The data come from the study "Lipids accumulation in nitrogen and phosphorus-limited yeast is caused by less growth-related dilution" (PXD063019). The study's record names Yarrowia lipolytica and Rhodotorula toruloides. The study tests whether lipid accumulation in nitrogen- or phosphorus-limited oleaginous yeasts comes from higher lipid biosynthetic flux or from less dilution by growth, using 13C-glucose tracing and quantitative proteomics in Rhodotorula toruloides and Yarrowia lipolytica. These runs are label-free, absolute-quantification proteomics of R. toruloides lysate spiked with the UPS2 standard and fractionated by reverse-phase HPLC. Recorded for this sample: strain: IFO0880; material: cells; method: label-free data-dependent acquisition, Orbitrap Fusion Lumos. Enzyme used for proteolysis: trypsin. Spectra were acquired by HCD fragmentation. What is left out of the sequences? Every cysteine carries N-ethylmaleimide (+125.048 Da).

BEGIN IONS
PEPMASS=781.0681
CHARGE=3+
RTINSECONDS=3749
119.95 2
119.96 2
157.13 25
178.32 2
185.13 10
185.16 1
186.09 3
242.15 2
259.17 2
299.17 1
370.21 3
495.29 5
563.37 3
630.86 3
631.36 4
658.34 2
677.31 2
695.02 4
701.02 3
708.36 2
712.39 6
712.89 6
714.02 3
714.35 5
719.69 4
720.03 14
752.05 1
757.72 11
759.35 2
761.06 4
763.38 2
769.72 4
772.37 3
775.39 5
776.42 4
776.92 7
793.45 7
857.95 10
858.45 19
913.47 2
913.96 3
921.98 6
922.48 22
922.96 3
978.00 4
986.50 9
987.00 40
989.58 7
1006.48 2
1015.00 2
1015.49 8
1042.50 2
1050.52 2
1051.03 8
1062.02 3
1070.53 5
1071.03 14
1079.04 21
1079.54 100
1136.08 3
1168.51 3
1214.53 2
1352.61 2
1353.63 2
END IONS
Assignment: ALGQEQYQYRDPVTEFLRK [50%]; else AIGQEQYQYRDPVTEFLRK [50%]
Mass alone cannot separate the I and L versions.
Neutral mass: 2340.182 Da
Peak assignments under the best match:
mz,ion
157.13,a2
1079.04,y17^2+
858.45,y13^2+ 13C
185.13,b2
857.95,y13^2+
986.50,y15^2+
776.92,y12^2+ 13C
989.58,y8
793.45,y6
921.98,y14^2+
712.89,y11^2+ 13C
712.39,y11^2+
495.29,y8^2+
1070.53,y17-NH3^2+
775.39,precursor-NH3^3+
776.42,y12^2+
719.69,y17^3+
978.00,y15-NH3^2+
631.36,y10^2+ 13C
913.96,y14-NH3^2+ 13C
630.86,y10^2+
563.37,y4
370.21,b4
1050.52,y16^2+
1352.61,b11
242.15,b3
913.47,y14-NH3^2+
299.17,LGQ internal